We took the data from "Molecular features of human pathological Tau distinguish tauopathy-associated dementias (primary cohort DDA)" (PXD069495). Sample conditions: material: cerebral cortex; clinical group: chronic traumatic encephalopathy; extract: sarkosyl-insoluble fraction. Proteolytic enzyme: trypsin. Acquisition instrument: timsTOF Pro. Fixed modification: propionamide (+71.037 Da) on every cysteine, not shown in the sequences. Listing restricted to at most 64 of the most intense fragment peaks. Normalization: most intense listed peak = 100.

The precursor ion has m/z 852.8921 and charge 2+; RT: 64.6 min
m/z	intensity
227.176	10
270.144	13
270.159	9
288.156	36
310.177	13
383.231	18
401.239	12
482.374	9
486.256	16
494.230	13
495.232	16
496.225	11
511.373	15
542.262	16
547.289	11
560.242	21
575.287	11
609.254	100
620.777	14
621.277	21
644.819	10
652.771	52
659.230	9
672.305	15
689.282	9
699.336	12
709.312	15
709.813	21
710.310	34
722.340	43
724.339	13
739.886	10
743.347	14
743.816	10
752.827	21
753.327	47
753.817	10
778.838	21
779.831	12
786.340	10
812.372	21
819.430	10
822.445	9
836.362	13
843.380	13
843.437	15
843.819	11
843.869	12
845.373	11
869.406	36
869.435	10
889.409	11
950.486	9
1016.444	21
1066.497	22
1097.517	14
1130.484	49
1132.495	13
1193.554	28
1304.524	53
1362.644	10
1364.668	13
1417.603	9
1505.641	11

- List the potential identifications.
  1. SLSLCNM[+15.9949]FLDEM[+15.9949]AK | 99%

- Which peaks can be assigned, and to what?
  270.14 b3-H2O | 288.16 b3 | 383.23 b4-H2O | 401.24 b4 | 494.23 y4 | 547.29 a5 | 575.29 b5 | 609.25 y5 | 652.77 y10^2 | 672.31 b6-NH3 | 709.31 y11^2 | 709.81 y11^2+i | 710.31 y11^2+2i | 722.34 y6 | 743.82 y12-H2O^2 | 752.83 y12^2 | 836.36 b7 | 843.87 precursor-H2O^2 | 869.41 y7 | 1016.44 y8 | 1130.48 y9 | 1304.52 y10 | 1417.60 y11